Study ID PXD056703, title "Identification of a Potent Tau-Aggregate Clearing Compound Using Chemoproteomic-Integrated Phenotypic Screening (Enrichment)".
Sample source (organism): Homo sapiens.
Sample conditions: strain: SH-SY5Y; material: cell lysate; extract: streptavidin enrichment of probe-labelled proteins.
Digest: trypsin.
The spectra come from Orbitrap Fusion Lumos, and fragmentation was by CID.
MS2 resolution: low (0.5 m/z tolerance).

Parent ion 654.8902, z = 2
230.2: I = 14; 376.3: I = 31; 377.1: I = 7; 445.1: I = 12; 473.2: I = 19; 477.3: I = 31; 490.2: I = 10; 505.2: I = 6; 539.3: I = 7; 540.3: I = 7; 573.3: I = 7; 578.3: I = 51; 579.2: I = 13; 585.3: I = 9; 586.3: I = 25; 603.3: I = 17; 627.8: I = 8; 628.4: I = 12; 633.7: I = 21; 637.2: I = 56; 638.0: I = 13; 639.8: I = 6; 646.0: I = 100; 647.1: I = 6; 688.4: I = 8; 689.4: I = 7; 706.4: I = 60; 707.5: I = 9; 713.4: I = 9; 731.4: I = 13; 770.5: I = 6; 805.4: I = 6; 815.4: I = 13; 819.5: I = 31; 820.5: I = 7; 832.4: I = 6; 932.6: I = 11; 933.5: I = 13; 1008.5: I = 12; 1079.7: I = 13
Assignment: QTFLLQTTK[+229.1629]
Reliability: very strong
Not ruled out: -
Modifications: a TMT 6/10/11-plex tag on K9 | Monoisotopic mass: 1307.7652 Da | Error: +0.5 ppm | Bond coverage: 7 of 8 | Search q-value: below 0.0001 | Organism: Homo sapiens | Precursor neutral mass: 1307.766 Da | Residues whose order the peaks leave open: Q1-T2
What each peak is: 230.2 (b(2)), 376.3 (y(1)), 377.1 (b(3)), 473.2 (b(4)-NH3), 477.3 (y(2)), 490.2 (b(4)), 578.3 (y(3)), 579.2 (y(3) M+1), 585.3 (b(5)-H2O), 586.3 (b(5)-NH3), 603.3 (b(5)), 646.0 (parent-H2O^2), 688.4 (y(4)-H2O), 706.4 (y(4)), 707.5 (y(4) M+1), 713.4 (b(6)-H2O), 731.4 (b(6)), 815.4 (b(7)-NH3), 819.5 (y(5)), 820.5 (y(5) M+1), 832.4 (b(7)), 932.6 (y(6)), 933.5 (b(8)), 1079.7 (y(7))